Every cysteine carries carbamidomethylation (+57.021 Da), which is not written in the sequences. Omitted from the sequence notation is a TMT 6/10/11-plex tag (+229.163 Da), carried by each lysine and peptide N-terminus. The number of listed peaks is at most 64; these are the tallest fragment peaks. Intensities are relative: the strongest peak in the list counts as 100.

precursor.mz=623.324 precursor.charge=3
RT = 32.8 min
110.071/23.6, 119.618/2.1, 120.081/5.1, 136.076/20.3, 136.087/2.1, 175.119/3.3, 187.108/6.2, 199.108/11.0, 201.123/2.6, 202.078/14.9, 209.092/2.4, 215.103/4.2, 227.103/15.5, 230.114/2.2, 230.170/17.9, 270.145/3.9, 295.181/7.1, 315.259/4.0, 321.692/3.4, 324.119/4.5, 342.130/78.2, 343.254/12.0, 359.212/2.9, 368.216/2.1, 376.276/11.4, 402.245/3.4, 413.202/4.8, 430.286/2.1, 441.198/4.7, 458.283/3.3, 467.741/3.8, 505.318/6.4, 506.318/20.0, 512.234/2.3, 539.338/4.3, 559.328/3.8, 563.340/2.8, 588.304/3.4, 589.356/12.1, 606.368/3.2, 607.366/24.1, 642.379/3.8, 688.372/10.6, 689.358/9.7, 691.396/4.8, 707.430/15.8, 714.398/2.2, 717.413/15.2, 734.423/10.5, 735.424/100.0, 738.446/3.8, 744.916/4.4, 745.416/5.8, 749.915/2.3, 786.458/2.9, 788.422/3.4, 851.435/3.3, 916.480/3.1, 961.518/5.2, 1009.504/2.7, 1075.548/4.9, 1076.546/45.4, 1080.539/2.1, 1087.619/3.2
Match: SIEEYTGAVTADINR
How sure: strong
PTMs: only the fixed ones
Explained intensity: 14%
Protein match: Elongation factor G (fusA, A0A411DPR5)
Position in protein: 660-674
Observed mass: 1866.950 Da
Cleavage: one end was not made by the enzyme
Fragment matches:
mz,ion
136.076,Y immonium
230.170,tag ion
688.372,b4
689.358,y6
559.328,b3
588.304,y5
402.245,y3
788.422,y7
175.119,y1
851.435,b5
916.480,y9
1009.504,b7
1080.539,b8
430.286,b2

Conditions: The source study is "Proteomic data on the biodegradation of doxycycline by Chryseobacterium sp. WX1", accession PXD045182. This sample is of Chryseobacterium sp. P567 origin. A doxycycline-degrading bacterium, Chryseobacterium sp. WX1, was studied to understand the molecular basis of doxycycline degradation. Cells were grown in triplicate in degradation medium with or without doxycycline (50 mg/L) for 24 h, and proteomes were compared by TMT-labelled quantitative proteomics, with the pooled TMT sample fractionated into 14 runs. Protease for the digest: trypsin. MS instrument: Orbitrap Exploris 480 | fragmentation: HCD.